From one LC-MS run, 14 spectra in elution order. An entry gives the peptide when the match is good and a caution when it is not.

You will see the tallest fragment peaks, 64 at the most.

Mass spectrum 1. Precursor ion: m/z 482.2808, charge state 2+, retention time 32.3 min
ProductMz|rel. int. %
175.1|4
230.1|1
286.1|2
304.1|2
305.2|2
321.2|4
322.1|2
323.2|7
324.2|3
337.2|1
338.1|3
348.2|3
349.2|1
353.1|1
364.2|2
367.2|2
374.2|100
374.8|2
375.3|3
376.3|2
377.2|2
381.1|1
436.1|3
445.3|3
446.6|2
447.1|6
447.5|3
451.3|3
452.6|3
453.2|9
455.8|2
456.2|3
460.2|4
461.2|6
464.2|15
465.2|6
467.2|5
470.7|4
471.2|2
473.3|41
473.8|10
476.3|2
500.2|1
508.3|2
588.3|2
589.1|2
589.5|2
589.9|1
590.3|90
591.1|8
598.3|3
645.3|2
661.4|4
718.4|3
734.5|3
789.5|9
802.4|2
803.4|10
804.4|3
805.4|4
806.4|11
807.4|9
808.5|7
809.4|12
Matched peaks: {"175.1": "y1", "348.2": "a1", "374.2": "y4", "376.3": "b1", "471.2": "y5-H2O", "473.3": "parent-H2O²⁺", "590.3": "b3", "661.4": "b4", "718.4": "b5", "789.5": "b6"}
Candidate sequences:
1. [+304.2071]-AVDAGAR	30%

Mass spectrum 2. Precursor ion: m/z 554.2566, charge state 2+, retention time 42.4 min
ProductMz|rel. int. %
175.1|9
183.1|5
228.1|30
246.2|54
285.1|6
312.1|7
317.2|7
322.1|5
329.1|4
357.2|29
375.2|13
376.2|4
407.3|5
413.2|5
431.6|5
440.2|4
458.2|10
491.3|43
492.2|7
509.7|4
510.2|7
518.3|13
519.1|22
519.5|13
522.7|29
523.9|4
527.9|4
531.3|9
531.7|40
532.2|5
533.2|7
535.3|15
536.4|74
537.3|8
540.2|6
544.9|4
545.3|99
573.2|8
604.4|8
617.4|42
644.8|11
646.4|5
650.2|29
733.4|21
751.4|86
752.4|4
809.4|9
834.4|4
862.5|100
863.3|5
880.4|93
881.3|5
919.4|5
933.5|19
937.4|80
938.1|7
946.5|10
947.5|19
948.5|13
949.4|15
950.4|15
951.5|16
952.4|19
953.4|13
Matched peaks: no ion series assigned
Candidate sequences: unknown

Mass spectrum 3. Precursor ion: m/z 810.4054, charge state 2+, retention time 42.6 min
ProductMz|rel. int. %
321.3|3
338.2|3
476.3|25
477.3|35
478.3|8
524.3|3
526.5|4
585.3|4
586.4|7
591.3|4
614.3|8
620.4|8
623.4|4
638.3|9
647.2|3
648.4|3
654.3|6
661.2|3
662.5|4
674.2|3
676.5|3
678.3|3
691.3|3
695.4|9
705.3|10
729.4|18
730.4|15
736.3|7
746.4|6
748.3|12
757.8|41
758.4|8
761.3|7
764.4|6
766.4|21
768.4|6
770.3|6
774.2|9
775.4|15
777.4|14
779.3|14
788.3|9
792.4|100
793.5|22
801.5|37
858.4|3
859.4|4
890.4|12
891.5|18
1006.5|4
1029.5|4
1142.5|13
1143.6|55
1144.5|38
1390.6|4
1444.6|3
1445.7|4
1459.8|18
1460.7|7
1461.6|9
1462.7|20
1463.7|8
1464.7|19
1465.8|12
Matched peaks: no ion series assigned
Candidate sequences: not identified

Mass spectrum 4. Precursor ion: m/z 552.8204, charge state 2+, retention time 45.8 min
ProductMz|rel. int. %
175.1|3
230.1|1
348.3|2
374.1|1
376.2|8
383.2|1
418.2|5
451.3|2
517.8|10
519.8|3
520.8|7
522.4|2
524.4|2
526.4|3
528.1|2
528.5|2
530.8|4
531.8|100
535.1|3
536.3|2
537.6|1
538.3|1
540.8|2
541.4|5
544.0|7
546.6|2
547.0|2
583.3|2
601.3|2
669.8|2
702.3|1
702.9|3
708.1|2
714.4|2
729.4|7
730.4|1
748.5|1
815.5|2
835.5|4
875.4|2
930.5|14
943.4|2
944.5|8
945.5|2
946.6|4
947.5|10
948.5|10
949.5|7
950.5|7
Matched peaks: {"175.1": "y1", "376.2": "b1", "544.0": "parent-H2O²⁺", "601.3": "b3", "714.4": "b4", "729.4": "y6", "730.4": "y6 isotope", "815.5": "b5", "930.5": "b6"}
Candidate sequences:
1. [+304.2071]-APQLTDR	55%

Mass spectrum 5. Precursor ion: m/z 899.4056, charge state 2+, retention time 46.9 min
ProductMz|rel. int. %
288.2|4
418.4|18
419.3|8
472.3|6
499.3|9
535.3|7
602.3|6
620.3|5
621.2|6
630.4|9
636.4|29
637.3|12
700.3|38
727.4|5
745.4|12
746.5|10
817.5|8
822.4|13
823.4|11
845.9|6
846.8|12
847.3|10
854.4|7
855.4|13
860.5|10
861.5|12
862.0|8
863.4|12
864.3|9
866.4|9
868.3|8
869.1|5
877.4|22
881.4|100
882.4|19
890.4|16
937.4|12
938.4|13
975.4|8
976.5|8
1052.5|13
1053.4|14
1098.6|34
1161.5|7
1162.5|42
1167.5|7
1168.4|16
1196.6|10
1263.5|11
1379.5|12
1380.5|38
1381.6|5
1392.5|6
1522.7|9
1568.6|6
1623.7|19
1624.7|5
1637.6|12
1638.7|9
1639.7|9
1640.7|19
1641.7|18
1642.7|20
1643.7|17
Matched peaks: no ion series assigned
Candidate sequences: no reliable match

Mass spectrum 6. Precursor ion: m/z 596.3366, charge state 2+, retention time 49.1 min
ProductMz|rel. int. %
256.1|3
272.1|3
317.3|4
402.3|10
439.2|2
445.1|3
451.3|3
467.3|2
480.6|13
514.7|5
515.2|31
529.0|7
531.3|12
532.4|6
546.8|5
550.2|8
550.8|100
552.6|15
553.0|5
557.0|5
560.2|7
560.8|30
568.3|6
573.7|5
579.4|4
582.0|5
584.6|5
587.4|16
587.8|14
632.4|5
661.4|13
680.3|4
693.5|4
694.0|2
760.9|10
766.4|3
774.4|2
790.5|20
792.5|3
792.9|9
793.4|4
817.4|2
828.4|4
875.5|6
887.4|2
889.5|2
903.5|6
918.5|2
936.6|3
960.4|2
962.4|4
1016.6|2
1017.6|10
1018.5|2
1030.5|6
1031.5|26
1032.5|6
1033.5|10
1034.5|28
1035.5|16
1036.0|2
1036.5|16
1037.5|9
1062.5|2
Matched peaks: {"272.1": "y2-NH3", "402.3": "y3", "531.3": "y4", "532.4": "b3", "587.4": "parent-H2O²⁺", "661.4": "b4", "790.5": "b5", "875.5": "a6", "903.5": "b6", "1017.6": "b7", "1018.5": "b7 isotope"}
Candidate sequences:
1. [+304.2071]-GGIEELNR	75%

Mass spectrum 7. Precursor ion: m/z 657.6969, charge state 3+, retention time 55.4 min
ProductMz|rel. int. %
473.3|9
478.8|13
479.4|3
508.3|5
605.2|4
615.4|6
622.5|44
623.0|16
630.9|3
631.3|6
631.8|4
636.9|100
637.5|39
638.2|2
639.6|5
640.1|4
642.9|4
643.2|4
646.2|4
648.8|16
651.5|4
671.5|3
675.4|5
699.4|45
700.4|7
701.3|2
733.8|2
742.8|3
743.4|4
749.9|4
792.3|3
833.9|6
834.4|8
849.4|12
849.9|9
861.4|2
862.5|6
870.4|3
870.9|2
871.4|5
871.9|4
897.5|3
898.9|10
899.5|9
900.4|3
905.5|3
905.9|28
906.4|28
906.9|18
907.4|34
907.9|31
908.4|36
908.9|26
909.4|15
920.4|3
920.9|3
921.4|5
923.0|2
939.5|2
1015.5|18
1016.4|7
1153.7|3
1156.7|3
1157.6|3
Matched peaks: no ion series assigned
Candidate sequences: unidentified

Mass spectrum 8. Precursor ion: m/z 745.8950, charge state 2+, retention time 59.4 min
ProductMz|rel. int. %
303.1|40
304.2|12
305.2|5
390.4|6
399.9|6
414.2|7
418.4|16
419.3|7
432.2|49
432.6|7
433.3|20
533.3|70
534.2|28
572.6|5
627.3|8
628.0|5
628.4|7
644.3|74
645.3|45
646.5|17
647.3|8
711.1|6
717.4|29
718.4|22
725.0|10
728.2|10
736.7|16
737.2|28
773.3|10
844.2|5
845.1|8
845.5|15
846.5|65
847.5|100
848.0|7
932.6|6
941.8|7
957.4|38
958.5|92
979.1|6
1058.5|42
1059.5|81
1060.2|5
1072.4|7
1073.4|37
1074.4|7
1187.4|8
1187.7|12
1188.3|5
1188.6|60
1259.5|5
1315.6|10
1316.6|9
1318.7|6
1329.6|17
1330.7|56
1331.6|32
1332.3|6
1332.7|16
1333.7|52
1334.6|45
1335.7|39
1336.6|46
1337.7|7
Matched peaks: no ion series assigned
Candidate sequences: unknown

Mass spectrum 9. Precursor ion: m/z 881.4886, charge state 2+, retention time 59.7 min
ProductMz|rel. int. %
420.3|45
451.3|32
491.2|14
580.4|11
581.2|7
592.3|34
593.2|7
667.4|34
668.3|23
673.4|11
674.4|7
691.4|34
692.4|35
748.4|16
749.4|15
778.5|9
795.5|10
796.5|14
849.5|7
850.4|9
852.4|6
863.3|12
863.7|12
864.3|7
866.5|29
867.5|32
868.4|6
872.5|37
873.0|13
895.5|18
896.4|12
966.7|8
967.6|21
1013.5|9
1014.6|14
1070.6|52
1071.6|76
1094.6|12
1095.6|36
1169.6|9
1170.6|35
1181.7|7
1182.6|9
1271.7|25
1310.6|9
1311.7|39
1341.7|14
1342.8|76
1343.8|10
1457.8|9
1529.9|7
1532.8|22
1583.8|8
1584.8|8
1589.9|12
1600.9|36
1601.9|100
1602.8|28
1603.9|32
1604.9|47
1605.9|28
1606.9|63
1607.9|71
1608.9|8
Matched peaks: no ion series assigned
Candidate sequences: no peptide assigned

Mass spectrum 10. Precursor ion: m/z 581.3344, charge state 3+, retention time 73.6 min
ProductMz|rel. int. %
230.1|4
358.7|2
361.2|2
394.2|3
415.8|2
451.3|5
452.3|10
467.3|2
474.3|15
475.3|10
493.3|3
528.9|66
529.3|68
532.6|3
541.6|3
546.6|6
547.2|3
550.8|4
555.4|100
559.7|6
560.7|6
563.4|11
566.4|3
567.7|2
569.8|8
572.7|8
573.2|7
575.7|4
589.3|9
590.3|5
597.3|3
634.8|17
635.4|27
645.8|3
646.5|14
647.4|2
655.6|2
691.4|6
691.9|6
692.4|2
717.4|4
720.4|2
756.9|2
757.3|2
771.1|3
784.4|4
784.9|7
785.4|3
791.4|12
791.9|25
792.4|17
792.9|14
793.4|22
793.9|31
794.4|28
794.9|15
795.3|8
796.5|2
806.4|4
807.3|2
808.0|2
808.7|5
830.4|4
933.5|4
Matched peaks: no ion series assigned
Candidate sequences: none found

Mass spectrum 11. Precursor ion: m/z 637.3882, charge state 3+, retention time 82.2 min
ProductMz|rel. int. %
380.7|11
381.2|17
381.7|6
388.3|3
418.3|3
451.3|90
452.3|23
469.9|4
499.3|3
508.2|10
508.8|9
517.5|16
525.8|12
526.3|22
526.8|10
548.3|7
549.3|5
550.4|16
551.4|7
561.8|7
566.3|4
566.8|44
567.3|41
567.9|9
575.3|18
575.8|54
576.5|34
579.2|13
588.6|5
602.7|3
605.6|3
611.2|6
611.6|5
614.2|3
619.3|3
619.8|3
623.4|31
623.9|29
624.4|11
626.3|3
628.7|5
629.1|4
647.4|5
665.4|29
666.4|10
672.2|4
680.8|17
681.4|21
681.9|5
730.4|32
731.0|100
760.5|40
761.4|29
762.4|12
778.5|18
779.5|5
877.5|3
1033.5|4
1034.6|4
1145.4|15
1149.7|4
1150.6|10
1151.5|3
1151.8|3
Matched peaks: {"418.3": "b1", "451.3": "y1", "452.3": "y1 isotope", "508.2": "b8-H2O²⁺", "517.5": "b8²⁺", "550.4": "y2", "551.4": "y2 isotope", "566.8": "b9²⁺", "623.4": "b10²⁺", "665.4": "y3", "666.4": "y3 isotope", "681.4": "b11²⁺", "730.4": "b12²⁺", "778.5": "y4", "779.5": "y4 isotope", "877.5": "y5", "1033.5": "b8"}
Candidate sequences:
1. [+304.2071]-IAEGTGSLVLDVK[+304.2071]	90%

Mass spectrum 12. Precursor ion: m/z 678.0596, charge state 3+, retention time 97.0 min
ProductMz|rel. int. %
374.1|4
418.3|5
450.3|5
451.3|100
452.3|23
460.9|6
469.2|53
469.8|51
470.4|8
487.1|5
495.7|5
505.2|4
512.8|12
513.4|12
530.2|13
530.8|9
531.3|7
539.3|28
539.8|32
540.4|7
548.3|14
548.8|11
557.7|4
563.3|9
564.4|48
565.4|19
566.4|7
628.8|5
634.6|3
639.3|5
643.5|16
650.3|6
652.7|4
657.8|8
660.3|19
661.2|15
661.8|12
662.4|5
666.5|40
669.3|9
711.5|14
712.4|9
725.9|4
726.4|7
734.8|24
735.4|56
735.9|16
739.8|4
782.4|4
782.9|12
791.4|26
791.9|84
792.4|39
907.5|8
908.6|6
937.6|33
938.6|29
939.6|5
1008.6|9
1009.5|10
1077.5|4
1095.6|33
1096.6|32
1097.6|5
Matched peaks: {"418.3": "b1", "451.3": "y1", "452.3": "y1 isotope", "512.8": "y6²⁺", "539.3": "y11³⁺", "548.3": "y2-NH3", "563.3": "y7²⁺ or b2-H2O", "726.4": "y10²⁺", "734.8": "b10²⁺", "791.9": "b11²⁺", "907.5": "b5", "1008.6": "b6"}
Candidate sequences:
1. [+304.2071]-LYAVRTGMDRNK[+304.2071]	50%

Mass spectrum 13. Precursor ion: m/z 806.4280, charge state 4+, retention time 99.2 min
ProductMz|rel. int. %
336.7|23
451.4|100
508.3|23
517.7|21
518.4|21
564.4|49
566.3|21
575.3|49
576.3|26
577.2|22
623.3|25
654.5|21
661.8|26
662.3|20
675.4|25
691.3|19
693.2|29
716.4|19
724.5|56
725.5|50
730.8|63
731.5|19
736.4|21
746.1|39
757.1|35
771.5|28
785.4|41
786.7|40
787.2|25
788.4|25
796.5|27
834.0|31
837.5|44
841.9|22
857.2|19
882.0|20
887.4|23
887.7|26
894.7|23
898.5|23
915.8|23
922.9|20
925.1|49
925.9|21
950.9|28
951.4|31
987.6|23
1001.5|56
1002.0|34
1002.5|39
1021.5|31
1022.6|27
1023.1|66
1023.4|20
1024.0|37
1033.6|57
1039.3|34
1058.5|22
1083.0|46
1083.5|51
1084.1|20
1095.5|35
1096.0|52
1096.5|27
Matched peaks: no ion series assigned
Candidate sequences: no peptide assigned

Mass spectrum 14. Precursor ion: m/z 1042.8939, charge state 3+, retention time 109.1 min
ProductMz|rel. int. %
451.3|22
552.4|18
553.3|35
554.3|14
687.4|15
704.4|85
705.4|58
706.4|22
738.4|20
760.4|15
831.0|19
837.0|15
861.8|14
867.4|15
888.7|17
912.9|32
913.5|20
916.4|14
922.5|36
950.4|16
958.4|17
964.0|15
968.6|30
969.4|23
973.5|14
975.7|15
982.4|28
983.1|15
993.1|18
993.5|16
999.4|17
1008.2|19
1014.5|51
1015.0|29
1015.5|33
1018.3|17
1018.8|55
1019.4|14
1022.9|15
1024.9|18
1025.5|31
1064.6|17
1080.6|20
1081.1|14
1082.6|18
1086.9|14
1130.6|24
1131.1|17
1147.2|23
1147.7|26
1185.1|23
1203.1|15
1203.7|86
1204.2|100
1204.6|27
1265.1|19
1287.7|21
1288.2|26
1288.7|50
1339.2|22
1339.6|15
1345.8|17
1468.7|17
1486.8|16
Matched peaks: no ion series assigned
Candidate sequences: no confident match

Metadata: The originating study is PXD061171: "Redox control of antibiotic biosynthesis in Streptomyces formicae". The sample was prepared from Streptomyces formicae. The proteins underwent trypsin digestion. Spectra were acquired by CID fragmentation; the instrument was Orbitrap Eclipse. Expect fragment mass errors of up to 0.5 m/z.